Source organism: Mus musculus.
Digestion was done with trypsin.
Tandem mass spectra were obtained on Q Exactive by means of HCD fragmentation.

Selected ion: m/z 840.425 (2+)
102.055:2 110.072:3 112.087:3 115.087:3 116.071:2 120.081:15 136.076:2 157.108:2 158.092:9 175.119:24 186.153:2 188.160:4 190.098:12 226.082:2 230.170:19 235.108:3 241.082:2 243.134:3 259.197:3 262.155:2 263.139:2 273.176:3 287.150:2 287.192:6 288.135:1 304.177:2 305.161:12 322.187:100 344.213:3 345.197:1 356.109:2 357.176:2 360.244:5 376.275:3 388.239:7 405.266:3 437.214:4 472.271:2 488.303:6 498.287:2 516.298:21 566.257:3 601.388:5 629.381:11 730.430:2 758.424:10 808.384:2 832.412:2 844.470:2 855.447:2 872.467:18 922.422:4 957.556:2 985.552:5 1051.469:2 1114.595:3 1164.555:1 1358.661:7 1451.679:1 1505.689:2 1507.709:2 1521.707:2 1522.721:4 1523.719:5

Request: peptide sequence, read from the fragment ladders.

Precursor (2+) at m/z 840.425: neutral mass 1678.835 Da.

Series: y; read from: C-terminus; start: water plus a proton (19.018):
y1 175.119: +156.101 = R
y2 322.187: +147.068 = F
y3 437.214: +115.027 = D
y4 566.257: +129.043 = E
y6 808.384: +242.127 = perhaps E + L/I (order unknown)
y7 922.422: +114.038 = N
y8 1051.469: +129.047 = E
y9 1164.555: +113.086 = L/I
Last y ion to whole peptide (MH+): 515.29 = a gap, left open

Beginning at a proton (1.007), read the b ions from the N-terminus:
b1 287.192: +286.185 = G with the terminal +229.16
b2 388.239: +101.047 = T
b3 516.298: +128.059 = Q
b4 629.381: +113.083 = L/I
b5 758.424: +129.043 = E
b6 872.467: +114.043 = N
b7 985.552: +113.085 = L/I
b8 1114.595: +129.043 = E
b10 1358.661: +244.066 = perhaps D + E (order unknown)
(MH+ - H2O) less the final b ion: 303.17 = perhaps F + R (order unknown)

So the match is (tmt)-GTQIENIEEDFR, and its mass works out to 1678.837 Da. Caveat: nothing in these steps tells L from I.

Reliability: 0.99
Assigned peaks: imm(E) (102.055) | imm(R-NH3) (112.087) | imm(F) (120.081) | y1-H2O (157.108) | y1-NH3 (158.092) | y1 (175.119) | intact tag (230.170) | int(IE) (243.134) | a1 (259.197) | b1 (287.192) | y2-H2O (304.177) | y2-NH3 (305.161) | y2 (322.187) | int(IEN) (357.176) | a2 (360.244) | b2 (388.239) | y3 (437.214) | a3 (488.303) | b3-H2O (498.287) | b3 (516.298) | y4 (566.257) | a4 (601.388) | b4 (629.381) | a5 (730.430) | b5 (758.424) | y6 (808.384) | a6 (844.470) | b6-NH3 (855.447) | b6 (872.467) | y7 (922.422) | a7 (957.556) | b7 (985.552) | y8 (1051.469) | b8 (1114.595) | y9 (1164.555) | b10 (1358.661)